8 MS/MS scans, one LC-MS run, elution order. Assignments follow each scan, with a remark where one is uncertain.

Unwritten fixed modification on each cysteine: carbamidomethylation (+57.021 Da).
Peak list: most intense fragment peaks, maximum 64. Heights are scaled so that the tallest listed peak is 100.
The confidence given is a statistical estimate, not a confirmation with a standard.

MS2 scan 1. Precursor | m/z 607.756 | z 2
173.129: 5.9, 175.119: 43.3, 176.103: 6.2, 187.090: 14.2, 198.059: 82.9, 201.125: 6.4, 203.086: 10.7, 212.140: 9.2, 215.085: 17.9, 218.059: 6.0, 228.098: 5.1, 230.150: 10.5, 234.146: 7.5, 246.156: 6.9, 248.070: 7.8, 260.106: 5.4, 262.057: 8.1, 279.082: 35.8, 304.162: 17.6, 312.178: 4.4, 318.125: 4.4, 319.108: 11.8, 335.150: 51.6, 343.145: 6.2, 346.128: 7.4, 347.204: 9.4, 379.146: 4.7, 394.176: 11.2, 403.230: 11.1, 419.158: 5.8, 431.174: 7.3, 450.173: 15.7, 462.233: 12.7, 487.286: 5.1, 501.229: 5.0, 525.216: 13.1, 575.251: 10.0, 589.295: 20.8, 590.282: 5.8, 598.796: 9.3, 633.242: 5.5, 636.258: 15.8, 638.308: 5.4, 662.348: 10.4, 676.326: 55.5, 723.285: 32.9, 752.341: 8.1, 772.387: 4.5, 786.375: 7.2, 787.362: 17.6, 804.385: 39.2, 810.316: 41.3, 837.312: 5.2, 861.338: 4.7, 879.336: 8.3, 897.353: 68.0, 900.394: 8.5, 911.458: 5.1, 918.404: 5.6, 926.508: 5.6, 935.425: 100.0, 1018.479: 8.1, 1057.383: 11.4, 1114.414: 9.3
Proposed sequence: MM[+15.9949]MQSGEVER via the M+1 peak (confidence 0.80) / M[+15.9949]MMQSGEVER via the M+1 peak (confidence 0.20)
Positional isomers that this scan does not fully resolve.
Fragment ions for the first candidate:
173.129: 5.9 ?, 175.119: 43.3 y1, 176.103: 6.2 ?, 187.090: 14.2 ?, 198.059: 82.9 ?, 201.125: 6.4 ?, 203.086: 10.7 ?, 212.140: 9.2 ?, 215.085: 17.9 b2-CH4SO, 218.059: 6.0 ?, 228.098: 5.1 ?, 230.150: 10.5 ?, 234.146: 7.5 ?, 246.156: 6.9 ?, 248.070: 7.8 ?, 260.106: 5.4 ?, 262.057: 8.1 ?, 279.082: 35.8 b2, 304.162: 17.6 y2, 312.178: 4.4 ?, 318.125: 4.4 ?, 319.108: 11.8 ?, 335.150: 51.6 ?, 343.145: 6.2 ?, 346.128: 7.4 b3-CH4SO, 347.204: 9.4 ?, 379.146: 4.7 ?, 394.176: 11.2 ?, 403.230: 11.1 y3, 419.158: 5.8 ?, 431.174: 7.3 ?, 450.173: 15.7 ?, 462.233: 12.7 ?, 487.286: 5.1 ?, 501.229: 5.0 ?, 525.216: 13.1 ?, 575.251: 10.0 p-CH4SO++, 589.295: 20.8 y5, 590.282: 5.8 ?, 598.796: 9.3 ?, 633.242: 5.5 ?, 636.258: 15.8 ?, 638.308: 5.4 ?, 662.348: 10.4 ?, 676.326: 55.5 y6, 723.285: 32.9 ?, 752.341: 8.1 ?, 772.387: 4.5 ?, 786.375: 7.2 y7-H2O, 787.362: 17.6 y7-NH3, 804.385: 39.2 y7, 810.316: 41.3 ?, 837.312: 5.2 ?, 861.338: 4.7 ?, 879.336: 8.3 ?, 897.353: 68.0 ?, 900.394: 8.5 ?, 911.458: 5.1 ?, 918.404: 5.6 y8-NH3, 926.508: 5.6 ?, 935.425: 100.0 y8, 1018.479: 8.1 ?, 1057.383: 11.4 ?, 1114.414: 9.3 ?

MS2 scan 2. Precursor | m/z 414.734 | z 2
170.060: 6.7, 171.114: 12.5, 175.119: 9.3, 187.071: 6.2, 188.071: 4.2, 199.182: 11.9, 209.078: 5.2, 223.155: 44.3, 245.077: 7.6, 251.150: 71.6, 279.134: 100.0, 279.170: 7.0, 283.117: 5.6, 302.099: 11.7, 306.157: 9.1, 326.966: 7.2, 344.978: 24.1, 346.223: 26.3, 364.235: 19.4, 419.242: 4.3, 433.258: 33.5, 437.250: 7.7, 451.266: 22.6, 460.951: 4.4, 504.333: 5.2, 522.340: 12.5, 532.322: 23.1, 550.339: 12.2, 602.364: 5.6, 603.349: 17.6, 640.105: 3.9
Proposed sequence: HLISVPY (confidence 0.90)
Peptide ends: one end was not made by the enzyme
Fragment ions:
170.060: 6.7 ?, 171.114: 12.5 ?, 175.119: 9.3 ?, 187.071: 6.2 ?, 188.071: 4.2 ?, 199.182: 11.9 ?, 209.078: 5.2 ?, 223.155: 44.3 a2, 245.077: 7.6 ?, 251.150: 71.6 b2, 279.134: 100.0 y2, 279.170: 7.0 ?, 283.117: 5.6 ?, 302.099: 11.7 ?, 306.157: 9.1 ?, 326.966: 7.2 ?, 344.978: 24.1 ?, 346.223: 26.3 b3-H2O, 364.235: 19.4 b3, 419.242: 4.3 ?, 433.258: 33.5 b4-H2O, 437.250: 7.7 ?, 451.266: 22.6 b4, 460.951: 4.4 ?, 504.333: 5.2 ?, 522.340: 12.5 a5, 532.322: 23.1 b5-H2O, 550.339: 12.2 b5, 602.364: 5.6 ?, 603.349: 17.6 ?, 640.105: 3.9 ?

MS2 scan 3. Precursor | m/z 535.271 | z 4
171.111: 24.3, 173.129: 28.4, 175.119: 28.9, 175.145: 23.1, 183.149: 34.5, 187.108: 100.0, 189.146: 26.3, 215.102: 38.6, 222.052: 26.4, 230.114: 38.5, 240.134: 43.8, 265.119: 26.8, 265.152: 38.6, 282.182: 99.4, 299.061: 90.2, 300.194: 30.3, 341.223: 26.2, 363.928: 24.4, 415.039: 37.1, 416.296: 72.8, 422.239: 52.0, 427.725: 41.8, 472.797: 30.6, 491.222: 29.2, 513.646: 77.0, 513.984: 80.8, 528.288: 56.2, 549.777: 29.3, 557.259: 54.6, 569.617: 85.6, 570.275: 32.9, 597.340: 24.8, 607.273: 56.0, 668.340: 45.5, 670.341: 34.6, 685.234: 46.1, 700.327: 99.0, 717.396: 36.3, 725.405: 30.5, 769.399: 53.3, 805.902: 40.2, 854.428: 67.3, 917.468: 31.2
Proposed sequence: SVLMPPISVDEDHDADLRK via the M+1 peak (confidence 0.99)
Fragment ions:
171.111: 24.3 ?, 173.129: 28.4 ?, 175.119: 28.9 ?, 175.145: 23.1 ?, 183.149: 34.5 ?, 187.108: 100.0 b2, 189.146: 26.3 ?, 215.102: 38.6 ?, 222.052: 26.4 ?, 230.114: 38.5 ?, 240.134: 43.8 ?, 265.119: 26.8 ?, 265.152: 38.6 ?, 282.182: 99.4 b3-H2O, 299.061: 90.2 ?, 300.194: 30.3 b3, 341.223: 26.2 ?, 363.928: 24.4 ?, 415.039: 37.1 ?, 416.296: 72.8 y3, 422.239: 52.0 ?, 427.725: 41.8 y7++, 472.797: 30.6 ?, 491.222: 29.2 ?, 513.646: 77.0 ?, 513.984: 80.8 ?, 528.288: 56.2 b5, 549.777: 29.3 ?, 557.259: 54.6 ?, 569.617: 85.6 y15+++, 570.275: 32.9 ?, 597.340: 24.8 ?, 607.273: 56.0 y10++, 668.340: 45.5 ?, 670.341: 34.6 ?, 685.234: 46.1 ?, 700.327: 99.0 y12++, 717.396: 36.3 y6, 725.405: 30.5 ?, 769.399: 53.3 ?, 805.902: 40.2 ?, 854.428: 67.3 ?, 917.468: 31.2 ?

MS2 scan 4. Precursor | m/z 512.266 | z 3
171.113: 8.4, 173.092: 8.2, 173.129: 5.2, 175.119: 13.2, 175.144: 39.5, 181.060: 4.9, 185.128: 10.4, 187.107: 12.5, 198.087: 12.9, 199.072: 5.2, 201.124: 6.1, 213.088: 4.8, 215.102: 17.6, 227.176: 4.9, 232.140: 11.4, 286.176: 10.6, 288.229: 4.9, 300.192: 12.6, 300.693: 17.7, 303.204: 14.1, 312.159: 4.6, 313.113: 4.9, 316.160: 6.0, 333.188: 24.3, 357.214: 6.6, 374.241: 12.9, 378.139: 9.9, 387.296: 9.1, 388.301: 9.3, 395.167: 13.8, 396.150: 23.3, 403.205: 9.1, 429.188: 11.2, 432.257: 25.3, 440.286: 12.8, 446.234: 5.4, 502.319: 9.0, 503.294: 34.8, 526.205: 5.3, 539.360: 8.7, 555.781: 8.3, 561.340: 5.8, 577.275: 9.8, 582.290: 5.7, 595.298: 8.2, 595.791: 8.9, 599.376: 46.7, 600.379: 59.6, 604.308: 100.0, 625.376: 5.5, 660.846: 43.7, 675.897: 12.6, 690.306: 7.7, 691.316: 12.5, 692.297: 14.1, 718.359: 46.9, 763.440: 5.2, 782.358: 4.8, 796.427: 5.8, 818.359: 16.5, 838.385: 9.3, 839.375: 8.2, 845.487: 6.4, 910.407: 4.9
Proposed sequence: VDLPQDQLTAVTGR and a sodium ion in place of a proton (+21.982 Da), position not fixed by the fragments (confidence 0.90)
Fragment ions:
171.113: 8.4 internal-AV, 173.092: 8.2 internal-TA, 173.129: 5.2 internal-VT-CO, 175.119: 13.2 y1, 175.144: 39.5 ?, 181.060: 4.9 ?, 185.128: 10.4 ?, 187.107: 12.5 a2, 198.087: 12.9 ?, 199.072: 5.2 ?, 201.124: 6.1 internal-VT, 213.088: 4.8 ?, 215.102: 17.6 b2, 227.176: 4.9 ?, 232.140: 11.4 y2, 286.176: 10.6 internal-LTA, 288.229: 4.9 ?, 300.192: 12.6 a3, 300.693: 17.7 ?, 303.204: 14.1 ?, 312.159: 4.6 ?, 313.113: 4.9 ?, 316.160: 6.0 y3-NH3, 333.188: 24.3 y3, 357.214: 6.6 ?, 374.241: 12.9 ?, 378.139: 9.9 ?, 387.296: 9.1 ?, 388.301: 9.3 ?, 395.167: 13.8 ?, 396.150: 23.3 ?, 403.205: 9.1 y11+++, 429.188: 11.2 ?, 432.257: 25.3 y4, 440.286: 12.8 ?, 446.234: 5.4 ?, 502.319: 9.0 ?, 503.294: 34.8 y5, 526.205: 5.3 ?, 539.360: 8.7 ?, 555.781: 8.3 y10++, 561.340: 5.8 ?, 577.275: 9.8 ?, 582.290: 5.7 ?, 595.298: 8.2 y11-H2O++, 595.791: 8.9 y11-NH3++, 599.376: 46.7 ?, 600.379: 59.6 ?, 604.308: 100.0 y11++, 625.376: 5.5 ?, 660.846: 43.7 y12++, 675.897: 12.6 ?, 690.306: 7.7 b6, 691.316: 12.5 ?, 692.297: 14.1 ?, 718.359: 46.9 y13++, 763.440: 5.2 ?, 782.358: 4.8 ?, 796.427: 5.8 ?, 818.359: 16.5 b7, 838.385: 9.3 ?, 839.375: 8.2 ?, 845.487: 6.4 y8, 910.407: 4.9 ?

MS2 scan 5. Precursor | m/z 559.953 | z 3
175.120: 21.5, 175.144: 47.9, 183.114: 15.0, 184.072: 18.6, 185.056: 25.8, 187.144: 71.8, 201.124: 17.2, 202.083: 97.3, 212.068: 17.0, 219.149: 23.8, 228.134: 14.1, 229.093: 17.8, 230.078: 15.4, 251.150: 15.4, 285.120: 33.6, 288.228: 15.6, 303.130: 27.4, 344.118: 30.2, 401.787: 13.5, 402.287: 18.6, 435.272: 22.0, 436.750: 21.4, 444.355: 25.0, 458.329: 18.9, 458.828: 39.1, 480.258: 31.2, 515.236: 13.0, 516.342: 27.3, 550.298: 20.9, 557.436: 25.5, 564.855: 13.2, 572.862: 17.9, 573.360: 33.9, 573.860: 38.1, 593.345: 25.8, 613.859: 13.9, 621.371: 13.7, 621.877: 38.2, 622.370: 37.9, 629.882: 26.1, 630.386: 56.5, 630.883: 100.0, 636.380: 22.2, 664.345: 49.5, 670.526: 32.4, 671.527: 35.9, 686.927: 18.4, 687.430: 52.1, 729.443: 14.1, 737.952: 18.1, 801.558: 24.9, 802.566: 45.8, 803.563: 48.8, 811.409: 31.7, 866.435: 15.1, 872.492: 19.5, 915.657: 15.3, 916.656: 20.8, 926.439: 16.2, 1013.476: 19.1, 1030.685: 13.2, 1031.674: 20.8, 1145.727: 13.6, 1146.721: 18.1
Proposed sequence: LHGTALASDFNDFIR via the M+1 peak (confidence 0.99)
Fragment ions:
175.120: 21.5 y1, 175.144: 47.9 ?, 183.114: 15.0 ?, 184.072: 18.6 ?, 185.056: 25.8 ?, 187.144: 71.8 ?, 201.124: 17.2 ?, 202.083: 97.3 ?, 212.068: 17.0 ?, 219.149: 23.8 ?, 228.134: 14.1 ?, 229.093: 17.8 ?, 230.078: 15.4 ?, 251.150: 15.4 b2, 285.120: 33.6 ?, 288.228: 15.6 ?, 303.130: 27.4 ?, 344.118: 30.2 ?, 401.787: 13.5 ?, 402.287: 18.6 ?, 435.272: 22.0 y3, 436.750: 21.4 ?, 444.355: 25.0 ?, 458.329: 18.9 ?, 458.828: 39.1 ?, 480.258: 31.2 b5, 515.236: 13.0 ?, 516.342: 27.3 ?, 550.298: 20.9 y4, 557.436: 25.5 ?, 564.855: 13.2 ?, 572.862: 17.9 ?, 573.360: 33.9 ?, 573.860: 38.1 ?, 593.345: 25.8 b6, 613.859: 13.9 ?, 621.371: 13.7 ?, 621.877: 38.2 ?, 622.370: 37.9 ?, 629.882: 26.1 ?, 630.386: 56.5 ?, 630.883: 100.0 ?, 636.380: 22.2 ?, 664.345: 49.5 y5, 670.526: 32.4 ?, 671.527: 35.9 ?, 686.927: 18.4 ?, 687.430: 52.1 ?, 729.443: 14.1 ?, 737.952: 18.1 ?, 801.558: 24.9 ?, 802.566: 45.8 ?, 803.563: 48.8 ?, 811.409: 31.7 y6, 866.435: 15.1 b9, 872.492: 19.5 ?, 915.657: 15.3 ?, 916.656: 20.8 ?, 926.439: 16.2 y7, 1013.476: 19.1 y8, 1030.685: 13.2 ?, 1031.674: 20.8 ?, 1145.727: 13.6 ?, 1146.721: 18.1 ?

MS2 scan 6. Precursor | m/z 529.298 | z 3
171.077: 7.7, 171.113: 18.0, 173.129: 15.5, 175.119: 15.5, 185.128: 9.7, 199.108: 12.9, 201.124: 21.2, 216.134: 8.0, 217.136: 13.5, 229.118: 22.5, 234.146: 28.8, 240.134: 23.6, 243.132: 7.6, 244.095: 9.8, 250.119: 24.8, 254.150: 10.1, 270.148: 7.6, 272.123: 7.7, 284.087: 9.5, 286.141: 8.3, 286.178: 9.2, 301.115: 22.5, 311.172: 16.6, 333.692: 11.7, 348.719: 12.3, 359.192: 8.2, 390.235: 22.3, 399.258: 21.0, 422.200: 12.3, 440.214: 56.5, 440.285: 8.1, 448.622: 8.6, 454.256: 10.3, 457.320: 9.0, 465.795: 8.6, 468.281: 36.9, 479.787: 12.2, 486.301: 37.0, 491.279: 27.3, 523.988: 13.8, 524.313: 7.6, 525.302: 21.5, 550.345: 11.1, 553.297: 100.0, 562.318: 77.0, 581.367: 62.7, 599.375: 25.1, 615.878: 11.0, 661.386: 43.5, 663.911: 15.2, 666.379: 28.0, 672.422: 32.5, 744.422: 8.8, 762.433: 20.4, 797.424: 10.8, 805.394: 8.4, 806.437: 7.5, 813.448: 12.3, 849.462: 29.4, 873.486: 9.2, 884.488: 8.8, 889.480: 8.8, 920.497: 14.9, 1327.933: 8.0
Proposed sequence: PAAAELLASTVATGVSK (confidence 0.99)
Peptide ends: one end was not made by the enzyme
Fragment ions:
171.077: 7.7 ?, 171.113: 18.0 internal-VA, 173.129: 15.5 internal-TV-CO, 175.119: 15.5 ?, 185.128: 9.7 internal-LA, 199.108: 12.9 ?, 201.124: 21.2 internal-TV, 216.134: 8.0 y2-H2O, 217.136: 13.5 ?, 229.118: 22.5 ?, 234.146: 28.8 y2, 240.134: 23.6 b3, 243.132: 7.6 internal-EL, 244.095: 9.8 ?, 250.119: 24.8 ?, 254.150: 10.1 ?, 270.148: 7.6 ?, 272.123: 7.7 internal-AAE, 284.087: 9.5 ?, 286.141: 8.3 ?, 286.178: 9.2 ?, 301.115: 22.5 ?, 311.172: 16.6 b4, 333.692: 11.7 ?, 348.719: 12.3 ?, 359.192: 8.2 internal-ASTV, 390.235: 22.3 y4, 399.258: 21.0 ?, 422.200: 12.3 b5-H2O, 440.214: 56.5 b5, 440.285: 8.1 ?, 448.622: 8.6 ?, 454.256: 10.3 ?, 457.320: 9.0 ?, 465.795: 8.6 ?, 468.281: 36.9 ?, 479.787: 12.2 ?, 486.301: 37.0 ?, 491.279: 27.3 y5, 523.988: 13.8 ?, 524.313: 7.6 ?, 525.302: 21.5 a6, 550.345: 11.1 ?, 553.297: 100.0 b6, 562.318: 77.0 y6, 581.367: 62.7 ?, 599.375: 25.1 ?, 615.878: 11.0 ?, 661.386: 43.5 y7, 663.911: 15.2 ?, 666.379: 28.0 b7, 672.422: 32.5 ?, 744.422: 8.8 y8-H2O, 762.433: 20.4 y8, 797.424: 10.8 ?, 805.394: 8.4 ?, 806.437: 7.5 b9-H2O, 813.448: 12.3 ?, 849.462: 29.4 y9, 873.486: 9.2 ?, 884.488: 8.8 ?, 889.480: 8.8 ?, 920.497: 14.9 y10, 1327.933: 8.0 ?

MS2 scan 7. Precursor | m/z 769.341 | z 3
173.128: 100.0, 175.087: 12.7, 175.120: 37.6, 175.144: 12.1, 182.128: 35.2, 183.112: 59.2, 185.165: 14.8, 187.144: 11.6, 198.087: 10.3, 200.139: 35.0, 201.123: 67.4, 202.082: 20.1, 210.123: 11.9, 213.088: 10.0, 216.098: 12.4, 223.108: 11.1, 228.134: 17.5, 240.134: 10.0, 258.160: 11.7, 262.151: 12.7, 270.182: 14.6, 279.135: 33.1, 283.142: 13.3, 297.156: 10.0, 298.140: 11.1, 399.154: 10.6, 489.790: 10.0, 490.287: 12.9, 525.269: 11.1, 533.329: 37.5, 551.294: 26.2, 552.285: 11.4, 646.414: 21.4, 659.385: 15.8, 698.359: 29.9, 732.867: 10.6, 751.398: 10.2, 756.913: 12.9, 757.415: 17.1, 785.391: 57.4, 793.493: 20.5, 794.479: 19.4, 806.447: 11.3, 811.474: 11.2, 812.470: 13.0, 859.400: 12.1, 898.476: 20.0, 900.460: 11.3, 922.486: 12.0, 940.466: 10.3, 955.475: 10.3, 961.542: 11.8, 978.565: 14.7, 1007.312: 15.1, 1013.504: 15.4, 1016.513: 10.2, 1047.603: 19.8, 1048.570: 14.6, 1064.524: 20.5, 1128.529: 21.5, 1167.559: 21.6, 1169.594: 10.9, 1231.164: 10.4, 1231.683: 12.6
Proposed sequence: TVISPDGECSMDDLSFYVNR via the M+1 peak (confidence 0.90)
Fragment ions:
173.128: 100.0 a2, 175.087: 12.7 ?, 175.120: 37.6 y1, 175.144: 12.1 ?, 182.128: 35.2 ?, 183.112: 59.2 b2-H2O, 185.165: 14.8 ?, 187.144: 11.6 ?, 198.087: 10.3 ?, 200.139: 35.0 ?, 201.123: 67.4 b2, 202.082: 20.1 ?, 210.123: 11.9 ?, 213.088: 10.0 ?, 216.098: 12.4 ?, 223.108: 11.1 ?, 228.134: 17.5 ?, 240.134: 10.0 ?, 258.160: 11.7 ?, 262.151: 12.7 ?, 270.182: 14.6 ?, 279.135: 33.1 ?, 283.142: 13.3 ?, 297.156: 10.0 ?, 298.140: 11.1 ?, 399.154: 10.6 internal-PDGE, 489.790: 10.0 ?, 490.287: 12.9 ?, 525.269: 11.1 ?, 533.329: 37.5 ?, 551.294: 26.2 y4, 552.285: 11.4 ?, 646.414: 21.4 ?, 659.385: 15.8 ?, 698.359: 29.9 y5, 732.867: 10.6 ?, 751.398: 10.2 ?, 756.913: 12.9 ?, 757.415: 17.1 ?, 785.391: 57.4 y6, 793.493: 20.5 ?, 794.479: 19.4 ?, 806.447: 11.3 ?, 811.474: 11.2 ?, 812.470: 13.0 ?, 859.400: 12.1 ?, 898.476: 20.0 y7, 900.460: 11.3 ?, 922.486: 12.0 ?, 940.466: 10.3 ?, 955.475: 10.3 ?, 961.542: 11.8 ?, 978.565: 14.7 ?, 1007.312: 15.1 ?, 1013.504: 15.4 y8, 1016.513: 10.2 ?, 1047.603: 19.8 ?, 1048.570: 14.6 ?, 1064.524: 20.5 ?, 1128.529: 21.5 y9, 1167.559: 21.6 ?, 1169.594: 10.9 ?, 1231.164: 10.4 ?, 1231.683: 12.6 ?

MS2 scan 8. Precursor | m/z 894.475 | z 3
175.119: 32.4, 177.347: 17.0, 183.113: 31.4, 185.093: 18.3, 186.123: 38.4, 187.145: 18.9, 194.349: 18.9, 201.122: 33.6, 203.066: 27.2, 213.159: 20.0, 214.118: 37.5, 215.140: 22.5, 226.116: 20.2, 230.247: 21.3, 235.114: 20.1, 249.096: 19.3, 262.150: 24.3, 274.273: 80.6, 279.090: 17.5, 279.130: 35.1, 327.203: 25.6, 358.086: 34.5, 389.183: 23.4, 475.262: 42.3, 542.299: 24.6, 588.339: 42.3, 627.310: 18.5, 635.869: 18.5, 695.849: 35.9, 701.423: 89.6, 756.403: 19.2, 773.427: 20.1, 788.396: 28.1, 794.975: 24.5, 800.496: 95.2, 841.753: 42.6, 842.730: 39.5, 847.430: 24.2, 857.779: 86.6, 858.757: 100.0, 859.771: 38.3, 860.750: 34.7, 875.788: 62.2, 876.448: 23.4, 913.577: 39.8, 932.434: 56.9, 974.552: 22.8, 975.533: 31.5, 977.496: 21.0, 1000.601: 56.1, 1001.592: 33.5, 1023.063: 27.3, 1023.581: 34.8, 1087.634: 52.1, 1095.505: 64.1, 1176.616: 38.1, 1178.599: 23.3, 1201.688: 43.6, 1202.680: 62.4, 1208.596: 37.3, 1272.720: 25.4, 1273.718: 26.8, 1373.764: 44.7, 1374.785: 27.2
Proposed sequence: MPTIVSSTDYLVTANSSLVIITAGAR via the M+1 peak (confidence 0.80) / none of these (confidence 0.20)
Fragment ions:
175.119: 32.4 y1, 177.347: 17.0 ?, 183.113: 31.4 ?, 185.093: 18.3 ?, 186.123: 38.4 ?, 187.145: 18.9 ?, 194.349: 18.9 ?, 201.122: 33.6 ?, 203.066: 27.2 ?, 213.159: 20.0 ?, 214.118: 37.5 ?, 215.140: 22.5 ?, 226.116: 20.2 ?, 230.247: 21.3 ?, 235.114: 20.1 ?, 249.096: 19.3 ?, 262.150: 24.3 ?, 274.273: 80.6 ?, 279.090: 17.5 ?, 279.130: 35.1 ?, 327.203: 25.6 ?, 358.086: 34.5 ?, 389.183: 23.4 ?, 475.262: 42.3 y5, 542.299: 24.6 b5, 588.339: 42.3 y6, 627.310: 18.5 ?, 635.869: 18.5 ?, 695.849: 35.9 ?, 701.423: 89.6 y7, 756.403: 19.2 ?, 773.427: 20.1 ?, 788.396: 28.1 ?, 794.975: 24.5 ?, 800.496: 95.2 y8, 841.753: 42.6 ?, 842.730: 39.5 ?, 847.430: 24.2 ?, 857.779: 86.6 ?, 858.757: 100.0 ?, 859.771: 38.3 ?, 860.750: 34.7 ?, 875.788: 62.2 ?, 876.448: 23.4 ?, 913.577: 39.8 y9, 932.434: 56.9 b9, 974.552: 22.8 ?, 975.533: 31.5 ?, 977.496: 21.0 ?, 1000.601: 56.1 y10, 1001.592: 33.5 ?, 1023.063: 27.3 ?, 1023.581: 34.8 ?, 1087.634: 52.1 y11, 1095.505: 64.1 b10, 1176.616: 38.1 ?, 1178.599: 23.3 ?, 1201.688: 43.6 y12, 1202.680: 62.4 ?, 1208.596: 37.3 b11, 1272.720: 25.4 y13, 1273.718: 26.8 y13 isotope, 1373.764: 44.7 y14, 1374.785: 27.2 ?

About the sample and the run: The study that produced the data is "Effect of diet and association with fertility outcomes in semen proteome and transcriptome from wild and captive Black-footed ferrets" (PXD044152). The sample under study is from Mustela nigripes. Experimental condition: material: semen (pooled by diet group); method: C18 nanoLC 60 min, Orbitrap Exploris 480, data-dependent acquisition. The proteins were cleaved with trypsin.